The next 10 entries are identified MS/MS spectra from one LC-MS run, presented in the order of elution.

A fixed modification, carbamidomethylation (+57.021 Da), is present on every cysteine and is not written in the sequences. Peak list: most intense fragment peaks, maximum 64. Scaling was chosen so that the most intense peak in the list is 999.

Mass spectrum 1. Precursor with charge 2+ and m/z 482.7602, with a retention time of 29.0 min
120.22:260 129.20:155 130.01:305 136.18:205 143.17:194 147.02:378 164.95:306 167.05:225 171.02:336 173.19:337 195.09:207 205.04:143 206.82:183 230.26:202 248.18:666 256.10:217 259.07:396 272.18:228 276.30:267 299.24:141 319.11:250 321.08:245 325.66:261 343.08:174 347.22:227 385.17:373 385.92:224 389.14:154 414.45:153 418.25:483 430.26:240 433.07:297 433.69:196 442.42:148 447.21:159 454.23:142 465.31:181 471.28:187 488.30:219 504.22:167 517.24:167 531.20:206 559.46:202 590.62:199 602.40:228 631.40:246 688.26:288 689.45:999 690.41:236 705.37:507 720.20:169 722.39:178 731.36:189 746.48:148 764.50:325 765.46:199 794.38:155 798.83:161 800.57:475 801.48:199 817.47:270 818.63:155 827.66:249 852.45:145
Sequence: M(+15.99)QSALAVTK (prob. 0.99)
PTMs: oxidation on M1; Formula: C40H73N11O14S; Mass error: -0.1 ppm
Annotated peaks:
y1 147.02
y2 248.18
y3 347.22
y4 418.25
y6 602.40
y7 689.45
y8 817.47
b2-NH3 259.07
y7 iso1 690.41
y8 iso1 818.63

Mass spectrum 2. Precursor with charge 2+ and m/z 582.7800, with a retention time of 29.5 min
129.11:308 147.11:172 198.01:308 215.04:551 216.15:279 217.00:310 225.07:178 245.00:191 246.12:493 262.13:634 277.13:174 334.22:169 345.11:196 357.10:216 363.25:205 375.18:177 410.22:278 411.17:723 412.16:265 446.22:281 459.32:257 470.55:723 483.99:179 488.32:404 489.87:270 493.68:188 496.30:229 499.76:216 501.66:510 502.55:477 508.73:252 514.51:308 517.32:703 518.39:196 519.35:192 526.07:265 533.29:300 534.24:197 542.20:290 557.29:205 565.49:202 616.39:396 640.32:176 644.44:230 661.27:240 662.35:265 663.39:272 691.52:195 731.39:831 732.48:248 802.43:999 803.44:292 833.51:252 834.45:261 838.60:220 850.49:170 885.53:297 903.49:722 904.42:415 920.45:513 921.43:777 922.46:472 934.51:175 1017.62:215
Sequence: M(+15.99)NTADVAAEVK (prob. 0.99)
PTMs: oxidation on M1; Formula: C47H81N13O19S; Mass error: -3.3 ppm
Annotated peaks:
y1 147.11
y2 246.12
y3 375.18
y4 446.22
y5 517.32
y6 616.39
y7 731.39
y8 802.43
y9 903.49
y10 1017.62
b2 262.13
b3 363.25
y1-H2O 129.11
b2-NH3 245.00
b3-H2O 345.11
y5 iso1 518.39
y7 iso1 732.48
y8 iso1 803.44
y9 iso1 904.42

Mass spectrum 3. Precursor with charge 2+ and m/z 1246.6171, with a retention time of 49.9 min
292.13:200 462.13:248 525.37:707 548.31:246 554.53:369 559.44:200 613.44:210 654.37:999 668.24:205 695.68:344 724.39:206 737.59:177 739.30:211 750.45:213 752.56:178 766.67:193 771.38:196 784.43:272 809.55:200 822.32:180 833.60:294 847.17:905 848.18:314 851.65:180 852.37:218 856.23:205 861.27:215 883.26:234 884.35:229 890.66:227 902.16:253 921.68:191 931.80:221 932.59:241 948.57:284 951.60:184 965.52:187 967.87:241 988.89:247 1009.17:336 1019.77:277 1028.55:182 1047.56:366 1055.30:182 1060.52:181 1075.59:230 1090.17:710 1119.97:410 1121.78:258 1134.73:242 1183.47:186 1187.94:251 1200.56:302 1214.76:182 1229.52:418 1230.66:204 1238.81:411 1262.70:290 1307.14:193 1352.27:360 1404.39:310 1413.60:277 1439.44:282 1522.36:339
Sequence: ALELNGSDMGGGFYLVVDEPRPR (prob. 0.90)
PTMs: none; Formula: C109H170N30O35S; Mass error: +1.2 ppm
Annotated peaks:
y4 525.37
y5 654.37
y12++ 724.39
y15++ 847.17
y20++ 1090.17
b7-NH3 668.24
b11-NH3 1028.55

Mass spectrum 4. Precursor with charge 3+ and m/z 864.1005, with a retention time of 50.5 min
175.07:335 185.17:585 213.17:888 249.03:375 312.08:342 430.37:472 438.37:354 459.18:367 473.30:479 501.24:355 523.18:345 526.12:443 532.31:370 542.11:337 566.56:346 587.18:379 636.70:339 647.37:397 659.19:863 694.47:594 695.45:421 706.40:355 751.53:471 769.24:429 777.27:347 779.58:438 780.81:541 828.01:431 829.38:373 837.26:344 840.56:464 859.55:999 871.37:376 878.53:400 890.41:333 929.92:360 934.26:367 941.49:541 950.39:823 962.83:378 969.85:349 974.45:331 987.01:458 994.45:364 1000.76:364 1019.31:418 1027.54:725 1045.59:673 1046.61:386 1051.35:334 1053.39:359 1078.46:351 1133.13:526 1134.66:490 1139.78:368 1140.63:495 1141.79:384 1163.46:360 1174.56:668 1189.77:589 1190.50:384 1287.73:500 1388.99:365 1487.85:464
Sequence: IVLYENAYHSLLEGEPDDMILR (prob. 0.99)
PTMs: none; Formula: C116H180N28O37S; Mass error: +0.5 ppm
Annotated peaks:
y1 175.07
y4 532.31
y5 647.37
y7 859.55
y9 1045.59
y10 1174.56
y11 1287.73
y13 1487.85
y16++ 929.92
y17++ 987.01
y19++ 1133.13
y20++ 1189.77
b2 213.17
a2 185.17
y9 iso1 1046.61

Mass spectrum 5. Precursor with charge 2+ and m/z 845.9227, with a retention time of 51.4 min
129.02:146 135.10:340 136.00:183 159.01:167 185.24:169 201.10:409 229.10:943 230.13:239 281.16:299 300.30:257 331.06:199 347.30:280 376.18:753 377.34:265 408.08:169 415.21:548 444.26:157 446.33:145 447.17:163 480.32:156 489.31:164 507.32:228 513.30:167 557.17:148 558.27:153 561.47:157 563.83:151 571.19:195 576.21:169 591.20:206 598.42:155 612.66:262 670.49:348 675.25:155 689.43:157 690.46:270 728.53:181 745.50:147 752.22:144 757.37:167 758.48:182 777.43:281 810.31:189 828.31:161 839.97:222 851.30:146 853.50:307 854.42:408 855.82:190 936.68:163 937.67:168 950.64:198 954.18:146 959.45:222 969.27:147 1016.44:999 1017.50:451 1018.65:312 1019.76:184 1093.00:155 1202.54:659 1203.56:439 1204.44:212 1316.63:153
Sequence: VEFLWYYEDVVTK (prob. 0.99)
PTMs: none; Formula: C83H115N15O23; Mass error: +1.1 ppm
Annotated peaks:
y3 347.30
y4 446.33
y6 690.46
y7 853.50
y8 1016.44
y9 1202.54
b2 229.10
b3 376.18
b4 489.31
b5 675.25
y1-H2O 129.02
a2 201.10
a10 1316.63
imm(W) 159.01
b3 iso1 377.34
y8 iso1 1017.50
y9 iso1 1203.56

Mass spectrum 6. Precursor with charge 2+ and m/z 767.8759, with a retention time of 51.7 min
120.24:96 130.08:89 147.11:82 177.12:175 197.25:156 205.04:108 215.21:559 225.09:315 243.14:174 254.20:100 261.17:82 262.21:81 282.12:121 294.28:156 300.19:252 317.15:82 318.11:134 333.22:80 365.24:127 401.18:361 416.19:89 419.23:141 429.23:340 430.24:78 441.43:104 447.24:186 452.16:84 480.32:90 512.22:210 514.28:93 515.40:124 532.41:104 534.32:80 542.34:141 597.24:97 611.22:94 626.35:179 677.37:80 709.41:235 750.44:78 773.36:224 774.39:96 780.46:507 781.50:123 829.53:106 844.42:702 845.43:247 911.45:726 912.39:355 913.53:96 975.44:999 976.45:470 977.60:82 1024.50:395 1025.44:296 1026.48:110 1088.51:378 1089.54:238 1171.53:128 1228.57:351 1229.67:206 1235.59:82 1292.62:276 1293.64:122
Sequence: ELGFLMAM(+15.99)NFAFK (prob. 0.99)
PTMs: oxidation on M8; Formula: C72H107N15O18S2; Mass error: +0.8 ppm
Annotated peaks:
y1 147.11
y2 294.28
y3 365.24
y4 512.22
y5 626.35
y6 773.36
y7 844.42
y8 975.44
y9 1088.51
y10 1235.59
y11 1292.62
b2 243.14
b3 300.19
b4 447.24
y1-NH3 130.08
b2-H2O 225.09
b3-H2O 282.12
b4-H2O 429.23
b5-H2O 542.34
a2 215.21
a4 419.23
a5 532.41
y6 iso1 774.39
y7 iso1 845.43
y8 iso1 976.45
y9 iso1 1089.54
y11 iso1 1293.64

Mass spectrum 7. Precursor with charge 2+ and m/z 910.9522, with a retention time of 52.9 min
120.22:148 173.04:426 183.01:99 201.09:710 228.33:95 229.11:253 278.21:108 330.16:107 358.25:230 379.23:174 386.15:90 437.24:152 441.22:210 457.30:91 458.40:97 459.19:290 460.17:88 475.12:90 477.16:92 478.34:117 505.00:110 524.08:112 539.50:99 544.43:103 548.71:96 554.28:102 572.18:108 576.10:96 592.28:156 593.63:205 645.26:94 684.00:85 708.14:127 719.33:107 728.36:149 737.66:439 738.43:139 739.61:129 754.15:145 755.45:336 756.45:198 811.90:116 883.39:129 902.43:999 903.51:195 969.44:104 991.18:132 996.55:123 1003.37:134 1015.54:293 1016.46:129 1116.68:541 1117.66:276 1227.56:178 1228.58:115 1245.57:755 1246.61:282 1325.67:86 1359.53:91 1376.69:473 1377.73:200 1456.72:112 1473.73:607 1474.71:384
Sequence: SLFPMETIFYNVTMK (prob. 0.99)
PTMs: none; Formula: C85H129N17O23S2; Mass error: +0.5 ppm; Protein match: Pentatricopeptide repeat-containing protein At5g46580, chloroplastic (At5g46580, Q9LS25)
Annotated peaks:
y2 278.21
y3 379.23
y4 478.34
y5 592.28
y6 755.45
y7 902.43
y8 1015.54
y9 1116.68
y10 1245.57
y11 1376.69
y12 1473.73
y12++ 737.66
b2 201.09
y12-NH3 1456.72
b3-H2O 330.16
b11-H2O 1325.67
a2 173.04
imm(F) 120.22
y6 iso1 756.45
y7 iso1 903.51
y8 iso1 1016.46
y9 iso1 1117.66
y10 iso1 1246.61
y11 iso1 1377.73
y12 iso1 1474.71

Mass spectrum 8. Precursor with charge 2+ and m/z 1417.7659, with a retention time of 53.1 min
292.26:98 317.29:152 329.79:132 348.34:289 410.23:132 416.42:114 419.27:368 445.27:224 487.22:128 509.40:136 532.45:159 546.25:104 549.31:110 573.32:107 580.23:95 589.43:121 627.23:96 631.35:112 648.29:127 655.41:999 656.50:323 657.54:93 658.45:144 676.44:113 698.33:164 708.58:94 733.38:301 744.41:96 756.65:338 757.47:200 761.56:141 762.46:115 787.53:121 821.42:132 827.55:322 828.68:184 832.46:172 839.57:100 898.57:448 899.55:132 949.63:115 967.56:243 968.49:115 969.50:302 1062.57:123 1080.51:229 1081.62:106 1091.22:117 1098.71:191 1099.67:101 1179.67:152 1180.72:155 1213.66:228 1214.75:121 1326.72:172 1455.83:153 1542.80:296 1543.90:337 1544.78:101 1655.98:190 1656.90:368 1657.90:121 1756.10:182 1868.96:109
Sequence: AYIALGSYQLVISEIDEAAATPLQAVK (prob. 0.99)
PTMs: none; Formula: C129H208N30O41; Mass error: +2.1 ppm; Protein match: Coatomer subunit epsilon-1 (At1g30630, Q9SA78)
Annotated peaks:
y3 317.29
y4 445.27
y6 655.41
y7 756.65
y8 827.55
y9 898.57
y10 969.50
y11 1098.71
y12 1213.66
y13 1326.72
y14 1455.83
y15 1542.80
y16 1655.98
b3 348.34
b4 419.27
b5 532.45
b6 589.43
b7 676.44
b8 839.57
b9 967.56
b10 1080.51
b11 1179.67
b7-H2O 658.45
b8-H2O 821.42
b9-H2O 949.63
b10-H2O 1062.57
y6 iso1 656.50
y7 iso1 757.47
y9 iso1 899.55
b9 iso1 968.49
y11 iso1 1099.67
y12 iso1 1214.75
y15 iso1 1543.90

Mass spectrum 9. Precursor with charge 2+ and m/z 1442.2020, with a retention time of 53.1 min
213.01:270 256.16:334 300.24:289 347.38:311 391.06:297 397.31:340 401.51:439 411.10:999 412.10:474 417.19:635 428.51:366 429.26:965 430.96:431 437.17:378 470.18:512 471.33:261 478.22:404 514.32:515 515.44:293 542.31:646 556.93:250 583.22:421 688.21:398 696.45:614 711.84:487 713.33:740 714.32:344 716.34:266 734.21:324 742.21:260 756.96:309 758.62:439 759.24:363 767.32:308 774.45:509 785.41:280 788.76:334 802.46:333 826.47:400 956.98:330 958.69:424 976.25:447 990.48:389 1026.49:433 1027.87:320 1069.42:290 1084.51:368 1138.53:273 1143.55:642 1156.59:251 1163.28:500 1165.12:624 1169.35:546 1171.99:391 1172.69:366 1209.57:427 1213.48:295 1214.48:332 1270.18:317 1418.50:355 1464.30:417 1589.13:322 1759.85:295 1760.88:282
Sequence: DPSEIPWADLGADYVVESSGVFTTLSK (prob. 0.90)
PTMs: none; Formula: C130H195N29O45; Mass error: +1.1 ppm
Annotated peaks:
y3 347.38
y6 696.45
y10 1026.49
y14++ 759.24
y17 1759.85
y22++ 1171.99
b2 213.01
b3 300.24
b4 429.26
b5 542.31
y11-NH3 1138.53
b4-H2O 411.10
y17 iso1 1760.88

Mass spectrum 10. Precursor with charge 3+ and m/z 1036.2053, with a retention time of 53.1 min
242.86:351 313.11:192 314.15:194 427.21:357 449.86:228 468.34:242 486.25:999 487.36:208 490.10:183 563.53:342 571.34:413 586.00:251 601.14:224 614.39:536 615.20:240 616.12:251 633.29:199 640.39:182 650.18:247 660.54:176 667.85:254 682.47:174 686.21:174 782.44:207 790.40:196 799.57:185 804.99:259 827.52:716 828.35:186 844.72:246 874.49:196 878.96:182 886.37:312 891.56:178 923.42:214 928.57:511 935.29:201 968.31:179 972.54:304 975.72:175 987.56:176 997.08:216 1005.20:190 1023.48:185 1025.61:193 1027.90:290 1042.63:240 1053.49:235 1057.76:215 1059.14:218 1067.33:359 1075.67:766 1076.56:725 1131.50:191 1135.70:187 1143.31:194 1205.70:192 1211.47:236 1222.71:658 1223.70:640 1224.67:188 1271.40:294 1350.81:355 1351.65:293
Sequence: NQALLQMQDVSSAVSALQFFTNVQPTIR (prob. 0.90)
PTMs: none; Formula: C136H220N38O43S; Mass error: +0.8 ppm
Annotated peaks:
y4 486.25
y5 614.39
y7 827.52
y8 928.57
y9 1075.67
y10 1222.71
y11 1350.81
b3 314.15
b4 427.21
b7 799.57
b9 1042.63
b10++ 571.34
b17++ 878.96
y4-H2O 468.34
y10-NH3 1205.70
b7-NH3 782.44
b9-NH3 1025.61
a6 640.39
y4 iso1 487.36
y5 iso1 615.20
y7 iso1 828.35
y10 iso1 1223.70
y11 iso1 1351.65

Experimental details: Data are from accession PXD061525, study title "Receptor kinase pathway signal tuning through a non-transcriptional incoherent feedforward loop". The biological material was derived from Arabidopsis thaliana. Recorded for this sample: treatment: CLE45 peptide; material: roots; dose: 20 nM; time: 3 h treatment; extract: anti-GFP immunoprecipitate, gel lane 15-250 kDa. The digest was prepared with trypsin. Spectra were acquired on Orbitrap Fusion. Fragment tolerance: 0.5 m/z.